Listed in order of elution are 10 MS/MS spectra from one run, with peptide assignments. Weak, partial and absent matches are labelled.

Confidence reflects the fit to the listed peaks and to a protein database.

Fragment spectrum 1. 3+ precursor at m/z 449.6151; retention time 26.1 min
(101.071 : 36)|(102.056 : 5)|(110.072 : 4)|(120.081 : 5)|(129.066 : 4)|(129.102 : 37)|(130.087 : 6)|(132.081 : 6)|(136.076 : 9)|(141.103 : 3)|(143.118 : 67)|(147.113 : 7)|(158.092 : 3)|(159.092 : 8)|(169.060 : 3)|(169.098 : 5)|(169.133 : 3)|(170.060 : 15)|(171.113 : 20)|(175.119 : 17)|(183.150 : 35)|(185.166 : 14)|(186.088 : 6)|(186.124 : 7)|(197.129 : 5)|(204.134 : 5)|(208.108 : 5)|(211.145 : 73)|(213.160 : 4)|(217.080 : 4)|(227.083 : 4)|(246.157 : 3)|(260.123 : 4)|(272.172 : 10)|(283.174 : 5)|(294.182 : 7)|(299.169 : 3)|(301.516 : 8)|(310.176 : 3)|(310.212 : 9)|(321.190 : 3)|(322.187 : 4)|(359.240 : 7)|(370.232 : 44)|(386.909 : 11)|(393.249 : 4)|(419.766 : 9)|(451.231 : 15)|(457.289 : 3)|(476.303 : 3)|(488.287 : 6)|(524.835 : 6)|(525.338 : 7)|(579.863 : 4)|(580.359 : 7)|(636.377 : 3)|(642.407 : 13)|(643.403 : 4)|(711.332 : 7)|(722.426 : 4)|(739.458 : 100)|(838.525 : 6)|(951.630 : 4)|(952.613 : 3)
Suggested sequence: GLQPLVPGKK(cam)PR
Posterior probability: 70%
Next best: none
Fragment assignments: imm. Q at 101.071, a2 at 143.118, y1-NH3 at 158.092, int. VP-CO at 169.133, b2 at 171.113, y1 at 175.119, int. PL-CO at 183.150, int. LV-CO at 185.166, int. GK at 186.124, int. VP at 197.129, int. PL at 211.145, int. LV at 213.160, y2 at 272.172, b3 at 299.169, int. PLV at 310.212, y6^2 at 370.232, y7^2 at 419.766, y3 at 457.289, y9^2 at 524.835, y9^2 13C at 525.338, y5 at 642.407, y6-NH3 at 722.426, y6 at 739.458, y7 at 838.525

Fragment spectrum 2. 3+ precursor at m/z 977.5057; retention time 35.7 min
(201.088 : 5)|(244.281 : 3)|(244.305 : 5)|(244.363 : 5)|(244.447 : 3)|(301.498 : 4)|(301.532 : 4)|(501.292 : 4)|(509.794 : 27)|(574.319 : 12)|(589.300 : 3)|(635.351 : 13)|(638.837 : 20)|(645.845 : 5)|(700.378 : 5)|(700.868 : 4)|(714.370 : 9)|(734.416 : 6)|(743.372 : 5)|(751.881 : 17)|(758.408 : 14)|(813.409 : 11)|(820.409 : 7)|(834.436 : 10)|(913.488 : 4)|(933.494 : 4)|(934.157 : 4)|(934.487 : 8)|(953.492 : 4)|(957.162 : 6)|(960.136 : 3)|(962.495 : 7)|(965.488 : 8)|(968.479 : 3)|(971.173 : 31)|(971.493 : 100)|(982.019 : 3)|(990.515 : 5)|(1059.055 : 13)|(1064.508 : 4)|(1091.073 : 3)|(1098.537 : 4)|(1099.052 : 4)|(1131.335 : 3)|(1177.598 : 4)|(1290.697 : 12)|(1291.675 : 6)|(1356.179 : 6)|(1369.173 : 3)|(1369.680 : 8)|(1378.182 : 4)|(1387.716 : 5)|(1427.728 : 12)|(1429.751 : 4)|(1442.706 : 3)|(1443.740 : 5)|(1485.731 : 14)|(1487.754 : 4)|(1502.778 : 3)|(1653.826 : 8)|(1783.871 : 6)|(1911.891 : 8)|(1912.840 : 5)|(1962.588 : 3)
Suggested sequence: EAVEVERHNLLHPEEEQRVPYVTR selected as M+1
Posterior probability: 99%
Next best: none
Modifications: none
Fragment assignments: b2 at 201.088, y8^2 at 509.794, y9^2 at 574.319, b10^2 at 589.300, y5 at 635.351, y10^2 at 638.837, b11^2 at 645.845, b12^2 at 714.370, y6 at 734.416, y12-NH3^2 at 743.372, y12^2 at 751.881, b7 at 813.409, y13^2 at 820.409, y15^2 at 933.494, y23^3 at 934.157, y23^3 13C at 934.487, precursor-H2O^3 at 971.173, precursor-NH3^3 at 971.493, y16-NH3^2 at 982.019, y16^2 at 990.515, y17^2 at 1059.055, b9 at 1064.508, b18^2 at 1098.537, b10 at 1177.598, b11 at 1290.697, y22-H2O^2 at 1356.179, b23-H2O^2 at 1369.173, b23-NH3^2 at 1369.680, b23^2 at 1378.182, y11-H2O at 1387.716, b12 at 1427.728, y12-NH3 at 1485.731, y12 at 1502.778, b14 at 1653.826, b16 at 1911.891

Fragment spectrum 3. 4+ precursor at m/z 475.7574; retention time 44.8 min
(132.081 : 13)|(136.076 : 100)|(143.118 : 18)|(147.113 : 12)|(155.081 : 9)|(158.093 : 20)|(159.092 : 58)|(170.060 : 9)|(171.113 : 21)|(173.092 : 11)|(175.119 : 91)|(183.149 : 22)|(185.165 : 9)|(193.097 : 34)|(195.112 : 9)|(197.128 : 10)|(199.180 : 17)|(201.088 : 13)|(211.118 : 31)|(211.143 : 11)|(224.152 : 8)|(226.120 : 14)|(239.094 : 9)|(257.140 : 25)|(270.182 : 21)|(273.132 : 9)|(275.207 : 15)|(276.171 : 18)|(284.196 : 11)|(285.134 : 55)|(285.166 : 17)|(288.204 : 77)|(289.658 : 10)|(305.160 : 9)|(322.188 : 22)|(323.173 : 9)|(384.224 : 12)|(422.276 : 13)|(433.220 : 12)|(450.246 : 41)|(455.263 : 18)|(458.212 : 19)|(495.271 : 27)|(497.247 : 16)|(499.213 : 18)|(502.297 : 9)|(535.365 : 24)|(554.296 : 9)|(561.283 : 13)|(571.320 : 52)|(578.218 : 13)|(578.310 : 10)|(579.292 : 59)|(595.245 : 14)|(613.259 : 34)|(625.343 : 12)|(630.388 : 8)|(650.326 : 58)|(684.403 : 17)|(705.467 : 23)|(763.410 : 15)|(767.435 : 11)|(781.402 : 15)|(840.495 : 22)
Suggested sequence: (cam)-ARPDKAAAVAELAEQFR
Posterior probability: 70%
Next best: none
Fragment assignments: y1-NH3 at 158.093, y1 at 175.119, b2 at 285.166, y2-NH3 at 305.160, y2 at 322.188, y3-NH3 at 433.220, y3 at 450.246, b4 at 497.247, int. PDKAAA at 554.296, y4-H2O at 561.283, y4 at 579.292, b5 at 625.343, y5 at 650.326, y6 at 763.410, b15-NH3^2 at 781.402

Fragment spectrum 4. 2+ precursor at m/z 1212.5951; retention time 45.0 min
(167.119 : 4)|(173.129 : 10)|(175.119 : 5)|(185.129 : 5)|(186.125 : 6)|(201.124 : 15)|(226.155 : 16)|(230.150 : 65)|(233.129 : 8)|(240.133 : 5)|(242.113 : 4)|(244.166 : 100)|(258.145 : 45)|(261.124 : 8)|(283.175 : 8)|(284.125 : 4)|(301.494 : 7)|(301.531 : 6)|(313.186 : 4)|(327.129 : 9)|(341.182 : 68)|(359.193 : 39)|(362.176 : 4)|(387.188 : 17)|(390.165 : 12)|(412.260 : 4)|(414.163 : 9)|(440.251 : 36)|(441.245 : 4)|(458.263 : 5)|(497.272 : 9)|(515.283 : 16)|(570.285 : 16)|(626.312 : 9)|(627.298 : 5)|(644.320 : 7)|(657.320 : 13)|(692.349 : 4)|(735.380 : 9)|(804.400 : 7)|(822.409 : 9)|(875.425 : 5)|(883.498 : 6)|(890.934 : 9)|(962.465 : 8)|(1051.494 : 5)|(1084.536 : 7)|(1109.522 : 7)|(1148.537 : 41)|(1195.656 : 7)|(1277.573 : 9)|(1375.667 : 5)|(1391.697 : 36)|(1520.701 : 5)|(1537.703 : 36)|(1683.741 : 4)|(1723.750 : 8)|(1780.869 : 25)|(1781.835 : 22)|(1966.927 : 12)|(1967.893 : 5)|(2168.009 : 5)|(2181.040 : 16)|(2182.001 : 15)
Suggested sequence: (cam)-TVTVGEPYEPGKFSAFSPNDPK
Posterior probability: 60%
Next best: none
Fragment assignments: int. VT-CO at 173.129, int. GK at 186.125, int. VT at 201.124, y2-H2O at 226.155, a2 at 230.150, int. PY-CO at 233.129, b2-H2O at 240.133, y2 at 244.166, b2 at 258.145, int. PY at 261.124, int. PGK at 283.175, int. GEP at 284.125, int. PND at 327.129, b3-H2O at 341.182, b3 at 359.193, int. TVGE at 387.188, int. EPY at 390.165, int. SPND at 414.163, b4-H2O at 440.251, b4 at 458.263, b5-H2O at 497.272, b5 at 515.283, y5 at 570.285, b6-H2O at 626.312, b6 at 644.320, y6 at 657.320, y7 at 804.400, y8 at 875.425, y16^2 at 890.934, y9 at 962.465, y10 at 1109.522, y13 at 1391.697, y16 at 1780.869, y18 at 1966.927, b20 at 2181.040

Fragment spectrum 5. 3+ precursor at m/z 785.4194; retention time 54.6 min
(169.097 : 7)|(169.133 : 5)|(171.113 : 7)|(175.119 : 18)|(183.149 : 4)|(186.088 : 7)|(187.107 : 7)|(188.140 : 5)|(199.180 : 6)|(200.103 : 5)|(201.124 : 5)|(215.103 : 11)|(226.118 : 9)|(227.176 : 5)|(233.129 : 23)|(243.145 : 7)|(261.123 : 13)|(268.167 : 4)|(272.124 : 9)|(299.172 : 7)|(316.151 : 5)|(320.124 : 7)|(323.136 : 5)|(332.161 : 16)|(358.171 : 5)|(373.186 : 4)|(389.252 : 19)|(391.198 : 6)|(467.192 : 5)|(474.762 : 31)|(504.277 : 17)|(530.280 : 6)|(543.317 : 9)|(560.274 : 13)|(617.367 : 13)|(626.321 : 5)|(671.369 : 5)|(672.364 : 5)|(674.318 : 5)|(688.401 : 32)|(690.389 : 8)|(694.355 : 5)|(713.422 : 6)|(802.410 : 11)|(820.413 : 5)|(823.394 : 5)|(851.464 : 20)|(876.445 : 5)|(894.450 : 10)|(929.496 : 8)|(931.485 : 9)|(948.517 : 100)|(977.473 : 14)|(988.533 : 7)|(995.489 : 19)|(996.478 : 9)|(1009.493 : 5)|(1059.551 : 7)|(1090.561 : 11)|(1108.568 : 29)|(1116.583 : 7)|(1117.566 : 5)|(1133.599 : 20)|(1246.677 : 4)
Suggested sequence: VN(deam)GFFKEATLLGQPYALDNKK
Posterior probability: 98%
Next best: none
Modifications: deamidation on N2
Precursor mass error: +1.9 ppm
Fragment assignments: int. LG at 171.113, int. GQ at 186.088, a2 at 187.107, int. LL-CO at 199.180, b2 at 215.103, int. QP at 226.118, int. LL at 227.176, int. PY-CO at 233.129, int. NK at 243.145, int. PY at 261.123, b3 at 272.124, int. LGQ at 299.172, int. N(deam)GF at 320.124, int. PYA at 332.161, int. DNK at 358.171, y3 at 389.252, int. N(deam)GFF at 467.192, y8^2 at 474.762, y4 at 504.277, y9-NH3^2 at 530.280, int. PYALD at 560.274, y5 at 617.367, y6-NH3 at 671.369, int. PYALDN at 674.318, y6 at 688.401, b6 at 694.355, b7 at 823.394, y7 at 851.464, b8 at 894.450, y8-NH3 at 931.485, y8 at 948.517, b9-H2O at 977.473, b9 at 995.489, y9-NH3 at 1059.551, b10-H2O at 1090.561, b10 at 1108.568, y10-NH3 at 1116.583, y10 at 1133.599, y11 at 1246.677

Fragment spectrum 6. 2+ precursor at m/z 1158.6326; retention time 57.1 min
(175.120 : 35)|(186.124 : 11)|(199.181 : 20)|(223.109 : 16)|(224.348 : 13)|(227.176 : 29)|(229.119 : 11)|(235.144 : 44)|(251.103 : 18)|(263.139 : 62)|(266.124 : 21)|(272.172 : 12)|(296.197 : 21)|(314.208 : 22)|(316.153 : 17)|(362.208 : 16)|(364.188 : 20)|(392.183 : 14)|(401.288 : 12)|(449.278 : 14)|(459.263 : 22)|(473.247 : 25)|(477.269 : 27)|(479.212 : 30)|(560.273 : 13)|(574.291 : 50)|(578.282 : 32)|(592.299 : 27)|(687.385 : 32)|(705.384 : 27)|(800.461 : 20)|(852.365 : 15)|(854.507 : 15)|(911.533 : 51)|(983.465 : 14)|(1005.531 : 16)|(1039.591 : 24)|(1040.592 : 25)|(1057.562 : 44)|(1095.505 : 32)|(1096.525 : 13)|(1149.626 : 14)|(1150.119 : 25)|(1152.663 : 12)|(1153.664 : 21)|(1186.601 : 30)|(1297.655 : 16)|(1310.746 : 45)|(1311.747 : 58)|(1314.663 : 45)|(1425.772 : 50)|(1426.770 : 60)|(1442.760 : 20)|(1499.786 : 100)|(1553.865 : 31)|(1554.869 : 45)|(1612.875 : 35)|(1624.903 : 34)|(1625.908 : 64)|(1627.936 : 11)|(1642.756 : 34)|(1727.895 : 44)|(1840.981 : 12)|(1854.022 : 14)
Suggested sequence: YVVTDIAKDGTLQ(deam)GPNLELLR
Posterior probability: 60%
Next best: YVVTDIAKDGTLQGPNLELLR selected as M+1 (prob. 35%)
Either deamidation, or the instrument picked a heavier isotope.
Fragment assignments for the leading candidate: y1 at 175.120, a2 at 235.144, b2 at 263.139, int. VTD at 316.153, b3 at 362.208, y3 at 401.288, b5-H2O at 560.273, b5 at 578.282, y13-NH3^2 at 705.384, y7 at 854.507, y8 at 911.533, b9 at 1005.531, y9 at 1040.592, precursor-H2O^2 at 1149.626, precursor-NH3^2 at 1150.119, y10 at 1153.664, y12 at 1311.747, y13 at 1426.770, y14 at 1554.869, y15 at 1625.908, y17 at 1854.022

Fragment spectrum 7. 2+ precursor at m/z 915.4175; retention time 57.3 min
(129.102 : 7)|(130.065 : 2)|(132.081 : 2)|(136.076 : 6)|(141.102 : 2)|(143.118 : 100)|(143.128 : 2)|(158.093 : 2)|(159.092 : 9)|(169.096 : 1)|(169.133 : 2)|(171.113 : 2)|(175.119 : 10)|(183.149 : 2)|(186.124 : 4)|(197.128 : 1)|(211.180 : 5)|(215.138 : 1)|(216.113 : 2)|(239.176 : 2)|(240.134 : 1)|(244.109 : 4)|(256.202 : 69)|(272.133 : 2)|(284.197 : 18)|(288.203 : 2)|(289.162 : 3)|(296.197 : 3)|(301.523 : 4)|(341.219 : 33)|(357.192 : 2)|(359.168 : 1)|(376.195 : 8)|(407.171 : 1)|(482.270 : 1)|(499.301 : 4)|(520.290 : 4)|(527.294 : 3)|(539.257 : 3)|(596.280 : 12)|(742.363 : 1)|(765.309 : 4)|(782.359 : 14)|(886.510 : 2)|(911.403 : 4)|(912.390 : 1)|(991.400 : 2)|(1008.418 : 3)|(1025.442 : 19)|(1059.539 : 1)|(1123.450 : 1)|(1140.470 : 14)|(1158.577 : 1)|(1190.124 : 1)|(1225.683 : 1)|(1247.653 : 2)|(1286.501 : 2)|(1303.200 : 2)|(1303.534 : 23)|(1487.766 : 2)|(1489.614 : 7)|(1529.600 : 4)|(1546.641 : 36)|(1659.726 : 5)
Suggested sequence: (cam)-ILGWYDNEWGYSNR
Posterior probability: 85%
Next best: none
Modifications: carbamidomethylation on the N-terminus
Precursor mass error: +1.9 ppm
Fragment assignments: imm. Y at 136.076, a1 at 143.118, y1-NH3 at 158.093, imm. W at 159.092, b1 at 171.113, y1 at 175.119, int. GW-CO at 216.113, int. GW at 244.109, a2 at 256.202, y2-NH3 at 272.133, b2 at 284.197, y2 at 289.162, b3 at 341.219, int. LGW at 357.192, y3-NH3 at 359.168, y3 at 376.195, int. GWY at 407.171, a4 at 499.301, b4 at 527.294, y4 at 539.257, y5 at 596.280, y12-NH3^2 at 765.309, y6 at 782.359, y7 at 911.403, y8-NH3 at 1008.418, y8 at 1025.442, y9-NH3 at 1123.450, y9 at 1140.470, y10-NH3 at 1286.501, y10 at 1303.534, y11 at 1489.614, y12-NH3 at 1529.600, y12 at 1546.641, y13 at 1659.726

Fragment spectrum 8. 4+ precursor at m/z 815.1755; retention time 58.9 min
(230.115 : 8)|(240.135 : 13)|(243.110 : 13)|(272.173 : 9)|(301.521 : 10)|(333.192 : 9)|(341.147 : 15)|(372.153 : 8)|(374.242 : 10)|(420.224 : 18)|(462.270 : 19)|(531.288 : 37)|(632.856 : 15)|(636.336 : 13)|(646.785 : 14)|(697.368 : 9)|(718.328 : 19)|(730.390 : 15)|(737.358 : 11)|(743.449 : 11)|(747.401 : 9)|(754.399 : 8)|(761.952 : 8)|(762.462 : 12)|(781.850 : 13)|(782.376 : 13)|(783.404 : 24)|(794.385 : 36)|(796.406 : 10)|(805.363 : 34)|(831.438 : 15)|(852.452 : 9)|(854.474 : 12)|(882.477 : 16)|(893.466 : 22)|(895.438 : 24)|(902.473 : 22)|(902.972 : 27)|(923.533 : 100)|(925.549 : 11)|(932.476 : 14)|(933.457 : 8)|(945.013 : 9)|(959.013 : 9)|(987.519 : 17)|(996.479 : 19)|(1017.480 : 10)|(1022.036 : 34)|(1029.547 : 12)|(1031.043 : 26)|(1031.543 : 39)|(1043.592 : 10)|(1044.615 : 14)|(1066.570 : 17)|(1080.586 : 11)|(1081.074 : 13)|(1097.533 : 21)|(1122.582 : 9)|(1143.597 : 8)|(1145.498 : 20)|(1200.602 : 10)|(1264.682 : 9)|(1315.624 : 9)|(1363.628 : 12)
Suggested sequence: VVDDRLGVPLRFEYGSLGSVTTTGAM(ox)VSWK selected as M+1
Posterior probability: 90%
Next best: none
Modifications: oxidation on M26
Fragment assignments: int. TGA at 230.115, y2 at 333.192, y3 at 420.224, y7-CH4SO at 730.390, y6 at 737.358, b21^3 at 754.399, y7 at 794.385, y8-CH4SO at 831.438, b8 at 854.474, b16-H2O^2 at 893.466, y8 at 895.438, b16^2 at 902.473, b16^2 13C at 902.972, b17^2 at 959.013, b18^2 at 987.519, y9 at 996.479, b19-H2O^2 at 1022.036, b19^2 at 1031.043, b19^2 13C at 1031.543, b20^2 at 1080.586, y10 at 1097.533, b21-NH3^2 at 1122.582

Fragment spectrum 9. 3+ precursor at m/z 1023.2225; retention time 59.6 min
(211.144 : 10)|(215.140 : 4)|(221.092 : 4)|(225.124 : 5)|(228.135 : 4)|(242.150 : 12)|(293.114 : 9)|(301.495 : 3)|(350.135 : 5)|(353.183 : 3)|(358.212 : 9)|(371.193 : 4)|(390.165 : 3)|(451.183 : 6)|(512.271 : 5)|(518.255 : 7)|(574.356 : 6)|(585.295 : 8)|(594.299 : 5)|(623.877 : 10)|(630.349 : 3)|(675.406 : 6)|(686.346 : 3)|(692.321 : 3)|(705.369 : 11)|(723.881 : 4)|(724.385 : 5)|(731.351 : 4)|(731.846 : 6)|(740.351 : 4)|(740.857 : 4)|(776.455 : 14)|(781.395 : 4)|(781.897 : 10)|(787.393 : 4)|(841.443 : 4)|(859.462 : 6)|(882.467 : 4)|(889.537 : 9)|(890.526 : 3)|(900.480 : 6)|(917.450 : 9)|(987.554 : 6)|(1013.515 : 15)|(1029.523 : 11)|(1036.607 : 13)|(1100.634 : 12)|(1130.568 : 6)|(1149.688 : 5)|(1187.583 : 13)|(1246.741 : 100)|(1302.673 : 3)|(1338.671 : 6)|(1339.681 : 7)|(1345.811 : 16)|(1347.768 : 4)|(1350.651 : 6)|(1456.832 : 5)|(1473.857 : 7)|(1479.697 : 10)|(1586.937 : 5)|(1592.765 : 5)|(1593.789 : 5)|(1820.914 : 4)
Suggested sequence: STGGSKPATLETGYEIQVPLFITTGEKIK selected as M+2
Posterior probability: 99%
Next best: none
Modifications: none
Fragment assignments: int. PL at 211.144, int. TL at 215.140, int. GY at 221.092, int. QV at 228.135, int. IQ at 242.150, int. YE at 293.114, int. GYE at 350.135, int. EIQ-H2O at 353.183, int. PLF at 358.212, int. EIQ at 371.193, b5 at 390.165, int. ETGY at 451.183, int. PATLE at 512.271, b6 at 518.255, y5 at 574.356, b13-H2O^2 at 585.295, b13^2 at 594.299, y11^2 at 623.877, y6 at 675.406, b8 at 686.346, b15-H2O^2 at 731.351, b15-NH3^2 at 731.846, b15^2 at 740.351, b15^2 13C at 740.857, y7 at 776.455, b9 at 787.393, b10-H2O at 882.467, y8 at 889.537, b10 at 900.480, b11 at 1029.523, y9 at 1036.607, b12 at 1130.568, y10 at 1149.688, b13 at 1187.583, y11 at 1246.741, b26^2 at 1339.681, y12 at 1345.811, b14 at 1350.651, y13-NH3 at 1456.832, y13 at 1473.857, b15 at 1479.697, y14 at 1586.937, b16 at 1592.765

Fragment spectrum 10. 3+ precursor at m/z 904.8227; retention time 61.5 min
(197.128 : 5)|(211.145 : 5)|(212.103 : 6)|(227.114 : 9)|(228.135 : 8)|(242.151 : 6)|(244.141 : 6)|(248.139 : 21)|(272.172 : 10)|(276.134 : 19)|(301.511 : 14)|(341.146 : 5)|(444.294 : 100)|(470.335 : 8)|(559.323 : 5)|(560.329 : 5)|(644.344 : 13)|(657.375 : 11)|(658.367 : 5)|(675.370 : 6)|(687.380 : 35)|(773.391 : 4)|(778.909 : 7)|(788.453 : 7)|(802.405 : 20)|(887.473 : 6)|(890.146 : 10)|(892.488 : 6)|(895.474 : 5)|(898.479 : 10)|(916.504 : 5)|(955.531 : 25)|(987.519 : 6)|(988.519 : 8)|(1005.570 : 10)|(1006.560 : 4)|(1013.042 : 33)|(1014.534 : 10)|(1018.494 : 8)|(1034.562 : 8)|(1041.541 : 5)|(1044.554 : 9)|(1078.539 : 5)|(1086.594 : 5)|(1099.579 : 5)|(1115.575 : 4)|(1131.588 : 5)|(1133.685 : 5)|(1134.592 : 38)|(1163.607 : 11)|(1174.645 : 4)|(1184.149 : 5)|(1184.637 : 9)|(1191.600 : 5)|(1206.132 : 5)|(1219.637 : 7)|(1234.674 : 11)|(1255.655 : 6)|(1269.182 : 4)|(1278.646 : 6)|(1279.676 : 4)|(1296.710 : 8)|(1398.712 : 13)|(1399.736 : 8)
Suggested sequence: SRTGLEWTILRPGILTDDAGN(deam)GLVR selected as M+1
Posterior probability: 70%
Next best: none
Fragment assignments: b2-NH3 at 227.114, b2 at 244.141, y4 at 444.294, y5 at 559.323, y5 13C at 560.329, b6 at 644.344, b11^2 at 657.375, y7 at 687.380, y8 at 802.405, precursor-H2O^3 at 898.479, b17^2 at 955.531, b18^2 at 1013.042, y10 at 1018.494, y19^2 at 1034.562, b9 at 1044.554, b21^2 at 1134.592, y22^2 at 1184.149, b23^2 at 1219.637, y23^2 at 1234.674, b24^2 at 1269.182, b11-NH3 at 1296.710, y14 at 1398.712

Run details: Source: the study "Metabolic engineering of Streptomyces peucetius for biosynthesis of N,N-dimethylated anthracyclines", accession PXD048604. The sample analysed here came from Streptomyces peucetius subsp. caesius. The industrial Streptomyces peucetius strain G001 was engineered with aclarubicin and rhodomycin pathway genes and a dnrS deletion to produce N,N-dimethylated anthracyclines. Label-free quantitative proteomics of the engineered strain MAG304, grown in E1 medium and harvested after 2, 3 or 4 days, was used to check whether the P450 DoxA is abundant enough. The proteins had been digested by trypsin. Peptides were fragmented with HCD and the spectra were recorded on Q Exactive HF.